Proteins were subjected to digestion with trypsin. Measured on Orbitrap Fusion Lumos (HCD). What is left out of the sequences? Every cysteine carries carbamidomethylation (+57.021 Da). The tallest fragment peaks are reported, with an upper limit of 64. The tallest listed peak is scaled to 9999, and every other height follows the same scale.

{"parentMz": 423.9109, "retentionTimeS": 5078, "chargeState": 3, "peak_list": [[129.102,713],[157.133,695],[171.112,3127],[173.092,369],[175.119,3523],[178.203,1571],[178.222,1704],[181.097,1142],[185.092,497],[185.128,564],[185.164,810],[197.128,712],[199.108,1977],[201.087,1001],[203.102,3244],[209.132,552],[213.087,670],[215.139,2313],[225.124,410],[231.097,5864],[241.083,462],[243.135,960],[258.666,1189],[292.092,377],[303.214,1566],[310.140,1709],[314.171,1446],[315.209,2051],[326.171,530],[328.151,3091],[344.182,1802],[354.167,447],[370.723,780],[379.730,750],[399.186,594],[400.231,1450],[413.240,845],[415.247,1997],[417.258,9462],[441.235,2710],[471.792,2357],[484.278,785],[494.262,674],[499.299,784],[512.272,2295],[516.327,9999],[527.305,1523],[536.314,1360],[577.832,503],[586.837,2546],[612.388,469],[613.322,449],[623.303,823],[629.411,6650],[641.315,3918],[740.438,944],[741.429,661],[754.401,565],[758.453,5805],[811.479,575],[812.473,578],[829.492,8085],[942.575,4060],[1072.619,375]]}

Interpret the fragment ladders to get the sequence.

The precursor appears at m/z 423.9109 with charge 3+; its neutral mass is 1268.711 Da.

y series | from C-terminus | start H2O + H+ (19.018):
y1 175.119: +156.101 = R
y2 303.214: +128.095 = K
y3 417.258: +114.044 = N
y4 516.327: +99.069 = V
y5 629.411: +113.084 = L/I
y6 758.453: +129.042 = E
y7 829.492: +71.039 = A
y8 942.575: +113.083 = L/I
Difference between MH+ and the last y ion: 327.14 = an open gap

The b series is read from the N-terminus and starts from a proton (1.007):
b2 199.108: +198.101 = a mass that would fit P + T
b3 328.151: +129.043 = E
b4 441.235: +113.084 = L/I
b5 512.272: +71.037 = A
b6 641.315: +129.043 = E
b7 754.401: +113.086 = L/I

Partial sequence: (198.101 Da)ELAELVNKR. L stands for leucine or isoleucine, which have the same mass.

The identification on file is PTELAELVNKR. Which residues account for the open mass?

PT accounts for the 198.101 gap (calc. 198.100).
Total: 1268.709 Da calculated, 1268.711 Da from the precursor.

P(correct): 99%
Fragment annotation: y1 175.119; y2 303.214; y3 417.258; y3(2+) 209.132; y4 516.327; y4(2+) 258.666; y5 629.411; y5(2+) 315.209; y6 758.453; y6(2+) 379.730; y7 829.492; y7(2+) 415.247; y8 942.575; y8(2+) 471.792; y9(2+) 536.314; y10(2+) 586.837; b2 199.108; b3 328.151; b4 441.235; b5 512.272; b6 641.315; b7 754.401; y3-NH3 400.231; y4-NH3 499.299; y5-NH3 612.388; y6-H2O 740.438; y6-NH3 741.429; y6-H2O(2+) 370.723; y7-H2O 811.479; y9-H2O(2+) 527.305; y10-H2O(2+) 577.832; b2-H2O 181.097; b3-H2O 310.140; b5-H2O 494.262; b6-H2O 623.303; a2 171.112; a4 413.240; a5 484.278; a6 613.322; internal-LA-CO 157.133; internal-AE-CO 173.092; internal-LA 185.128; internal-AE 201.087; internal-TE-CO 203.102; internal-TE-H2O 213.087; internal-EL-CO 215.139; internal-EL-H2O 225.124; internal-TE 231.097; internal-EL 243.135; internal-ELA 314.171; internal-TEL-H2O 326.171; internal-TEL 344.182